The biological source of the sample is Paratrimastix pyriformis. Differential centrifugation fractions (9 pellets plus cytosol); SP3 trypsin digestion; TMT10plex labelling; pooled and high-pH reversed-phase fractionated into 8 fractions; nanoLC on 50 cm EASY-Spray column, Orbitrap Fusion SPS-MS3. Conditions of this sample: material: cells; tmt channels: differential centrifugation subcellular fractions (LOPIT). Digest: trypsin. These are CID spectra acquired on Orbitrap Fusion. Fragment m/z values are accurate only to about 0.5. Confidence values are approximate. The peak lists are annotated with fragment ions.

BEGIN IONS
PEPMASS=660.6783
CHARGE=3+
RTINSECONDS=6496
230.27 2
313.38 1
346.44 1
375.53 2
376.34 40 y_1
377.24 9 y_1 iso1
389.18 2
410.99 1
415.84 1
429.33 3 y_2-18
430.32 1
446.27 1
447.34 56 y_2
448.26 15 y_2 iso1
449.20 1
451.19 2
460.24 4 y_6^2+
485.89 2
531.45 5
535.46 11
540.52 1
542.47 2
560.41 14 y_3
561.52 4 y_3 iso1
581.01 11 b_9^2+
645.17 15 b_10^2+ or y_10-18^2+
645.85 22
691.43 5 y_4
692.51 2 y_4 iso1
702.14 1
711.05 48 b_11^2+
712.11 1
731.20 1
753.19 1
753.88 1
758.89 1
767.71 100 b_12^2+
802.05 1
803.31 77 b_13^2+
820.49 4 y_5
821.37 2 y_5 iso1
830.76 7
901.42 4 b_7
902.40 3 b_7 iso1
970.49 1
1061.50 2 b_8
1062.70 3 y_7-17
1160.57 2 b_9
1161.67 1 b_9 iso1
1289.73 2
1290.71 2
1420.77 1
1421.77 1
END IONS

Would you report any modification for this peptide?
Yes, this peptide carries a TMT 6/10/11-plex tag on the N-terminus, carbamidomethylation on C8 and a TMT 6/10/11-plex tag on K14.

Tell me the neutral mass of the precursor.
1979.013 Da. Working: subtract the proton mass 1.00728 from the m/z, then multiply by 3.

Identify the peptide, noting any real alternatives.
(tmt)-AEEDGVAC(cam)VEMIAK(tmt) [99%]